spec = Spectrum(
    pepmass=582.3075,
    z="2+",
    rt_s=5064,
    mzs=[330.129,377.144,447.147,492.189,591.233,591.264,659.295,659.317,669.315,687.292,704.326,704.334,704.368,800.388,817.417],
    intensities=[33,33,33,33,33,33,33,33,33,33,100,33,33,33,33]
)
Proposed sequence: FNDDVLLQIS - 0.45
Peak assignments: internal-DDV = 330.129; b3 = 377.144; b5 = 591.233; b6-NH3 = 687.292; b6 = 704.326; b7-NH3 = 800.388; b7 = 817.417

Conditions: Sample origin: Chlamydomonas reinhardtii. Phosphoproteomics of Chlamydomonas reinhardtii wild type and phototropin mutant cells to find kinases in the phototropin signaling pathway. Cells were dark acclimated and then exposed to blue light. Peptides were produced with trypsin as the protease. The instrument was TripleTOF 5600.